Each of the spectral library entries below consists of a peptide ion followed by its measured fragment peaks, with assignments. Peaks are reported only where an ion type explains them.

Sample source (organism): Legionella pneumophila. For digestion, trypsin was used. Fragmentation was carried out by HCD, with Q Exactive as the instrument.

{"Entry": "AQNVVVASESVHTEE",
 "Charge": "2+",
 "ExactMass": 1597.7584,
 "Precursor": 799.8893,
 "peakList": [
  {"mz": 110.072, "intensity": 121, "assignment": "immonium H"},
  {"mz": 183.077, "intensity": 306, "assignment": "b2-NH3"},
  {"mz": 186.124, "intensity": 168, "assignment": "internal NV-CO"},
  {"mz": 200.103, "intensity": 1000, "assignment": "b2"},
  {"mz": 214.119, "intensity": 128, "assignment": "internal NV"},
  {"mz": 243.109, "intensity": 97, "assignment": "internal QN"},
  {"mz": 313.187, "intensity": 377, "assignment": "internal NVV"},
  {"mz": 314.146, "intensity": 739, "assignment": "b3"},
  {"mz": 385.219, "intensity": 426, "assignment": "a4"},
  {"mz": 413.214, "intensity": 596, "assignment": "b4"},
  {"mz": 495.256, "intensity": 119, "assignment": "b5-NH3"},
  {"mz": 512.284, "intensity": 303, "assignment": "b5"},
  {"mz": 515.210, "intensity": 666, "assignment": "y4"},
  {"mz": 611.350, "intensity": 151, "assignment": "b6"},
  {"mz": 830.351, "intensity": 146, "assignment": "y7"},
  {"mz": 917.388, "intensity": 208, "assignment": "y8"},
  {"mz": 988.421, "intensity": 541, "assignment": "y9"},
  {"mz": 1087.492, "intensity": 608, "assignment": "y10"},
  {"mz": 1186.559, "intensity": 517, "assignment": "y11"},
  {"mz": 1399.669, "intensity": 112, "assignment": "y13"}
]}
Posterior probability: 0.99